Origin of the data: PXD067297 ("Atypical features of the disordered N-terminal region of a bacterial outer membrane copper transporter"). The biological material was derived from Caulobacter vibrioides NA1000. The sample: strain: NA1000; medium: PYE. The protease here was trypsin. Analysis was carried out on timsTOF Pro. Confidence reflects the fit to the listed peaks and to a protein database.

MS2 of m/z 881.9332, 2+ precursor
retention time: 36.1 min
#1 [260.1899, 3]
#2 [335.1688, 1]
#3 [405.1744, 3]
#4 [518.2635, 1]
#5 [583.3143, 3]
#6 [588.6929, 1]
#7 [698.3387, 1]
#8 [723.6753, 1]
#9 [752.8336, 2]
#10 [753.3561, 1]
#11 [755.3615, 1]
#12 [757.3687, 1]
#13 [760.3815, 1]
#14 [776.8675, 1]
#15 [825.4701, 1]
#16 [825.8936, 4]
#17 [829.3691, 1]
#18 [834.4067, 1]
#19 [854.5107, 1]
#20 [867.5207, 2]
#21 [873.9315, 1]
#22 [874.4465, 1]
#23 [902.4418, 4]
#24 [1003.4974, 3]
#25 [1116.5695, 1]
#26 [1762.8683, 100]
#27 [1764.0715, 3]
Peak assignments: 583.3143 y5 | 698.3387 y6 +D | 755.3615 y7 +G | 902.4418 y8 +F | 1003.4974 y9 +T | 1116.5695 y10 +L | 776.8675 y14++ | 518.2635 b5 | 760.3815 b7 +Q[Deamidated]L | 1762.8683 parent
ID: LPGYSQ[Deamidated]LTFGDHDAIK, probability 0.90
Modified residues: deamidation on Q6
Backbone bonds with an ion: 8 of 15
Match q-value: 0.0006
Protein's organism: Caulobacter vibrioides
Stretches of unproven order: L1-P2, G3-S5, H12-K16